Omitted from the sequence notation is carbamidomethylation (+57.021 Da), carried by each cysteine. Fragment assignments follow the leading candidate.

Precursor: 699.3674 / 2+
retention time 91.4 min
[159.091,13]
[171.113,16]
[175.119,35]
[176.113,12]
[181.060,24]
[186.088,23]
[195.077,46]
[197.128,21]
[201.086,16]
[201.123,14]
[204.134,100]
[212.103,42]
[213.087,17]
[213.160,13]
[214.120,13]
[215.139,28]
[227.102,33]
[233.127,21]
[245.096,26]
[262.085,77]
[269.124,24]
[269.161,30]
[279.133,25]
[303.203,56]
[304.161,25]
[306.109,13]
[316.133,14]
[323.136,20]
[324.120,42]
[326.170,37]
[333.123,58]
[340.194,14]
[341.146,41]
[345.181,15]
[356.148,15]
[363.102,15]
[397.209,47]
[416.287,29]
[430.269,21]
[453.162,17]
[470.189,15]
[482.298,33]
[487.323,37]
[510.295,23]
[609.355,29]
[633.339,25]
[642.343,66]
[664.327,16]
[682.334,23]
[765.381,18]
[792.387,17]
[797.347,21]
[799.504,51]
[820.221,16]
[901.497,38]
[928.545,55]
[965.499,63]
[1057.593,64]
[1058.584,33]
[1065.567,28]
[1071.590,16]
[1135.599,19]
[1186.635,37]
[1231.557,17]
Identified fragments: 204.13 y2, 303.20 y3, 416.29 y4, 487.32 y5, 799.50 y8, 928.55 y9, 1057.59 y10, 1186.64 y11, 642.34 y12 2+, 212.10 b2, 341.15 b3, 470.19 b4, 633.34 y12-H2O 2+, 195.08 b2-NH3, 323.14 b3-H2O, 324.12 b3-NH3, 453.16 b4-NH3, 356.15 PEE internal
Putative peptide: NPEEEVNVALVGK
Est. probability: 99%
Close rivals: none
PTMs: none; Elemental formula: C60H100N16O22; Theoretical neutral mass: 1396.7198 Da; Mass error: +0.3 ppm; Matched intensity: 40%; Bond coverage: 9 of 12; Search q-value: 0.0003; From protein: CTP synthase (pyrG, O67353); Precursor neutral mass: 1396.720 Da

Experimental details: The biological source of the sample is Aquifex aeolicus. Recorded for this sample: strain: VF5; material: cells; medium: SME mineral medium with thiosulfate under H2/CO2; time: late exponential phase; extract: total protein extract (5% SDS), S-Trap digestion. Proteins were subjected to digestion with trypsin. Instrument: Q Exactive; fragmentation: HCD.